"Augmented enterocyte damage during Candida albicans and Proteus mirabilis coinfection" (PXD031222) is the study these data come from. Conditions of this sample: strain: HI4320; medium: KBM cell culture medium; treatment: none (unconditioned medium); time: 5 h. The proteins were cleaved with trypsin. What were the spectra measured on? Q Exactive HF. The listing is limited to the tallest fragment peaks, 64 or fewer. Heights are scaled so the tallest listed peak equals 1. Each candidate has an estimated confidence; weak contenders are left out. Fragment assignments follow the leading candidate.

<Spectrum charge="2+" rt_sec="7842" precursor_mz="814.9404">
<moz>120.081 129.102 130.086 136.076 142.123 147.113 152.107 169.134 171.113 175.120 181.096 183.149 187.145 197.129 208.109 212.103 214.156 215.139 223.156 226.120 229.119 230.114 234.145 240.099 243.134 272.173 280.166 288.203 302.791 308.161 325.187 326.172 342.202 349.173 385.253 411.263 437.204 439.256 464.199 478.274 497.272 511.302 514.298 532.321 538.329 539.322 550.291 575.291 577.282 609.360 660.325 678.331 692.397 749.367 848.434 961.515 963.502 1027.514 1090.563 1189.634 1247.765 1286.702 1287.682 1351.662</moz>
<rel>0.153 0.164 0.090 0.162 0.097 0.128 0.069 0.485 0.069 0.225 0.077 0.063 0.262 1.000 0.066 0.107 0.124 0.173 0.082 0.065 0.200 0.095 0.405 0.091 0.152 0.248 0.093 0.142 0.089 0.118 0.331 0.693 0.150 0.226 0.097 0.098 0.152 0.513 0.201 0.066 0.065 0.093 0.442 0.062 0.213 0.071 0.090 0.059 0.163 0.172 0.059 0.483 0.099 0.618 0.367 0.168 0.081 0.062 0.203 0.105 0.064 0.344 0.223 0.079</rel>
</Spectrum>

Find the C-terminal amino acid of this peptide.
Lysine, i.e. K.

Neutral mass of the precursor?
1627.866 Da, i.e. (m/z − 1.00728) × 2.

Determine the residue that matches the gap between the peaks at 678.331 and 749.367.
The step is 71.036; alanine (A) has residue mass 71.037 and matches it.

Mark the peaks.
y1-18 at 129.102 | y1-17 at 130.086 | y1 at 147.113 | internal-VA at 171.113 | a2 at 187.145 | b2-18 at 197.129 | internal-TQ-18 at 212.103 | b2 at 215.139 | internal-QP at 226.120 | internal-VE at 229.119 | internal-TQ at 230.114 | y2 at 234.145 | internal-EL at 243.134 | b3-18 at 325.187 | b3-17 at 326.172 | internal-VEL at 342.202 | y3 at 349.173 | internal-PVEL at 439.256 | y4 at 464.199 | b5 at 539.322 | y5 at 577.282 | internal-PVELVA at 609.360 | y6-18 at 660.325 | y6 at 678.331 | y7 at 749.367 | y8 at 848.434 | y9 at 961.515 | y10 at 1090.563 | y11 at 1189.634

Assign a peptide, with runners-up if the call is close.
- LTQPVELVATLDDSK (high, 99%)

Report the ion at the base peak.
The ion observed at m/z 197.129 is b2-18. It represents the first 2 residues (LT), charge 1+ after loss of water.

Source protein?
Alkyl hydroperoxide reductase subunit F (ahpF, B4ETU4, Proteus mirabilis), residues 17 to 31.